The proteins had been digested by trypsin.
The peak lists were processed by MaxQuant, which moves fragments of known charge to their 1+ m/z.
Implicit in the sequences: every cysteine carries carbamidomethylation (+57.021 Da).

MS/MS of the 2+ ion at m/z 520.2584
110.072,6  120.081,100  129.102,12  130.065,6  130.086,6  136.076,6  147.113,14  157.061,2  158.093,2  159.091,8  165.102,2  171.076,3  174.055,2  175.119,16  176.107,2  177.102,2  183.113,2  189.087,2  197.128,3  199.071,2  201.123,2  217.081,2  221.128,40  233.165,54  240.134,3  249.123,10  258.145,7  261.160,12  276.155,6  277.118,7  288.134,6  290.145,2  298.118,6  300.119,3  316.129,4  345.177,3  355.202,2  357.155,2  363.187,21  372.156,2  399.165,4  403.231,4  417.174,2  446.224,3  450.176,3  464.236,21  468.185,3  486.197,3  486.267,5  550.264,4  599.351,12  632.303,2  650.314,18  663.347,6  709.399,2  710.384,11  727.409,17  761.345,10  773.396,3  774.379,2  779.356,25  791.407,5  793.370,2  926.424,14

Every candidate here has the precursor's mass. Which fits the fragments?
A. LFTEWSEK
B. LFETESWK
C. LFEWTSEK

C, i.e. LFEWTSEK.

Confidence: 99%
Labelled peaks:
* 120.081 = Imm-F
* 233.165 = a_2
* 779.356 = y_6
* 363.187 = y_3
* 464.236 = y_4
* 650.314 = y_5
* 926.424 = y_7
* 147.113 = y_1
* 129.102 = y_1-H2O
* 261.160 = b_2
* 761.345 = y_6-H2O
* 249.123 = internal FE-CO
* 159.091 = Imm-W
* 258.145 = y_2-H2O
* 277.118 = internal FE
* 130.086 = y_1-NH3
* 276.155 = y_2
* 298.118 = internal EW-H2O
* 288.134 = internal WT
* 316.129 = internal EW
* 399.165 = internal EWT-H2O
* 171.076 = internal TS-H2O
* 345.177 = y_3-H2O
* 446.224 = y_4-H2O
* 217.081 = internal SE
* 417.174 = internal EWT
* 632.303 = y_5-H2O
* 199.071 = internal SE-H2O
* 189.087 = internal TS